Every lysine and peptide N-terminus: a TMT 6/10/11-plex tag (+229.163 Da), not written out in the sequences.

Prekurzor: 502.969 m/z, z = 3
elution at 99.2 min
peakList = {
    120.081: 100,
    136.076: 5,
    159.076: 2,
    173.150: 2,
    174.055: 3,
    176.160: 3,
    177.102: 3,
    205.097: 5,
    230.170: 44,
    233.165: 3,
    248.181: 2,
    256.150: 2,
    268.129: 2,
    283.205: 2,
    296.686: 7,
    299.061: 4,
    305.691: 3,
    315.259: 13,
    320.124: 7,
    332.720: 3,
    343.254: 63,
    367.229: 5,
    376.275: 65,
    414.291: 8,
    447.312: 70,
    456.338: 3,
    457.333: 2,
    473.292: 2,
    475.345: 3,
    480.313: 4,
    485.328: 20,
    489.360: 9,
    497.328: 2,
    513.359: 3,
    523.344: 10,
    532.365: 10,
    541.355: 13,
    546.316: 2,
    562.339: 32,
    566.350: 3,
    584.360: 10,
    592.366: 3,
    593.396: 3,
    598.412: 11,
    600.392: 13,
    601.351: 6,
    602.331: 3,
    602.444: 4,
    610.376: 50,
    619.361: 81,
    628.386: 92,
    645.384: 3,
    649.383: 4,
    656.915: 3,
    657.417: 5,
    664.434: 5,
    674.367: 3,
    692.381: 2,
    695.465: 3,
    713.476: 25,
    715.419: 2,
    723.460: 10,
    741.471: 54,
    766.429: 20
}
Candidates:
1) LPTSLFGDAK, probability 0.99
Mods: only the fixed ones; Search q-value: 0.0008; Protein's organism: Drosophila melanogaster
Peak identities:
ion	m/z
y1+	376.28
y2+	447.31
y3+	562.34
y4+	619.36
y5+	766.43
b1+	343.25
b3+	541.36
b4+	628.39
b5+	741.47
y4-H2O+	601.35
y4-NH3+	602.33
b3-H2O+	523.34
b4-H2O+	610.38
b5-H2O+	723.46
a1+	315.26
a3+	513.36
a4+	600.39
a5+	713.48
internal FG-CO	177.10
internal FG	205.10
internal FGD	320.12
Imm-F	120.08
intact tag	230.17

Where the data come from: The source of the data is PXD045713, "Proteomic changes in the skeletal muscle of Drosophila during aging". Sample source (organism): Drosophila melanogaster. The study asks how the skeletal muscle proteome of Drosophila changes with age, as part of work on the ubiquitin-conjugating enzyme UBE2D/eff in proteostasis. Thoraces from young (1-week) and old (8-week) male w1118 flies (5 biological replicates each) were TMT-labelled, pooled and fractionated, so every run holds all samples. Conditions of this sample: run type: fraction series; strain: w1118; material: thorax (skeletal muscle), male; mixed conditions: age 1 week and 8 weeks; fraction: 13. The protease used was trypsin. Setup: Orbitrap Fusion, HCD.